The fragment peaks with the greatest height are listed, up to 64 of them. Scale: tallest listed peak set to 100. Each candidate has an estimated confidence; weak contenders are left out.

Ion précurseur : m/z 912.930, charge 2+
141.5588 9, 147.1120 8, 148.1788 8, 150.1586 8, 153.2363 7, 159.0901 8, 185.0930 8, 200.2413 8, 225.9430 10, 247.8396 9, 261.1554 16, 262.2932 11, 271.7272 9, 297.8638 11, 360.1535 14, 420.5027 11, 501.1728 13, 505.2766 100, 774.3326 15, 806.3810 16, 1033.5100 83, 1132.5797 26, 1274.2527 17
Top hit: ATGGSDGFVNIWDPFNK
Match probability: 0.90
Modifications: none
Elemental formula: C83H117N21O26
Calculated monoisotopic mass: 1823.8479 Da
Explained intensity: 64%
Backbone bonds with an ion: 6 of 16
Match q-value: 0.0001
Protein: Mitotic checkpoint protein BUB3 (BUB3, O43684)
Position in protein: 250-266
Protein's organism: Homo sapiens
Peptide ends: one end was not made by the enzyme
Stretches of unproven order: A1-F8, N10-I11, W12-D13, P14-F15
Peak identities: 505.2766 = y4+, 1033.5100 = y8+, 1132.5797 = y9+, 261.1554 = y2+, 806.3810 = y6+, 360.1535 = internal DPF, 159.0901 = Imm-W, 147.1120 = y1+

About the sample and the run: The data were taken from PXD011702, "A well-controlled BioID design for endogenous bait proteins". The analysed material came from Homo sapiens. Conditions of this sample: strain: HCT116; material: cells; treatment: doxorubicin and biotin; dose: doxorubicin 1 µM; biotin 50 µM; time: 24 h; medium: McCoy's 5A with dialyzed FBS; extract: streptavidin enrichment of biotinylated proteins. Digestion was done with trypsin. The mass spectrometer used for acquisition was Q Exactive. Fragment peaks have been charge-reduced to 1+ wherever their charge could be determined.